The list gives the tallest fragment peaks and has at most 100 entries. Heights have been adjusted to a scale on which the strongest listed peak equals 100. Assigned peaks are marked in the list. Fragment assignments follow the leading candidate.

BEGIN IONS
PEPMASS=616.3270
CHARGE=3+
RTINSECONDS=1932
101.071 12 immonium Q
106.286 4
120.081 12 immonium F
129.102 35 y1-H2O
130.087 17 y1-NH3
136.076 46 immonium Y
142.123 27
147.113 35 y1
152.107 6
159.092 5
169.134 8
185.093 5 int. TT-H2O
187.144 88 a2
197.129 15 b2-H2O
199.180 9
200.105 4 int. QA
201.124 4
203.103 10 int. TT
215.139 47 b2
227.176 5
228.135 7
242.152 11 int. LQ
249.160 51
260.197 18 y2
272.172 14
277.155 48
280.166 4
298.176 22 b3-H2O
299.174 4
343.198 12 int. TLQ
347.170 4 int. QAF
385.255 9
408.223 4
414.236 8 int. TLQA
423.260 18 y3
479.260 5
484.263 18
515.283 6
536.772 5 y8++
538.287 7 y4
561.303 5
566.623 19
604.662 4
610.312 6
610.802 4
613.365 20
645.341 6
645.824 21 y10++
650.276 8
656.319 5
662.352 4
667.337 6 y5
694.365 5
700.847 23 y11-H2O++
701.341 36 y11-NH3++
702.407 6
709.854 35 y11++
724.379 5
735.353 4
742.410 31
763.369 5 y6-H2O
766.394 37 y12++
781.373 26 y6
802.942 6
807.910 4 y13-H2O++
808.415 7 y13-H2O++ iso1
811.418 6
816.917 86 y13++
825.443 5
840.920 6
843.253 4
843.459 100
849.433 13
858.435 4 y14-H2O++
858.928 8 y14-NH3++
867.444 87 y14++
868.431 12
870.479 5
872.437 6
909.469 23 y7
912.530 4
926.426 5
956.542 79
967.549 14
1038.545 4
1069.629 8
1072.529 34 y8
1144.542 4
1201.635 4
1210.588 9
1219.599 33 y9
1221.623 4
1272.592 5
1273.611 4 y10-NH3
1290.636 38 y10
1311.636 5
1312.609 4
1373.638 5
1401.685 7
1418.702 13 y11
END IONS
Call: ITTLQAFYKNEDYLK
Certainty: 99%
Molecular formula: C86H131N19O26 | Calculated mass: 1845.9513 Da | Precursor mass error: +4.3 ppm | Intensity explained: 58% | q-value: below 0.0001 | Species: Cellulophaga lytica
Probable second peptide in the scan: YLITEEVIPR, 2+, precursor 616.85. Ions: 272.17 = y2, 277.16 = b2, 385.26 = y3, 613.37 = y5, 742.41 = y6, 843.46 = y7, 956.54 = y8, 1069.63 = y9

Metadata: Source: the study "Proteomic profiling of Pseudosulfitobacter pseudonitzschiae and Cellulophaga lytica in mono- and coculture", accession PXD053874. The study covers Cellulophaga lytica and Pseudosulfitobacter pseudonitzschiae. Sample conditions: material: cells from agar colonies; medium: RMAR agar (1.2% agar). Proteins were cut into peptides with trypsin. The measurements used Orbitrap Exploris 480 as the mass spectrometer and HCD for fragmentation.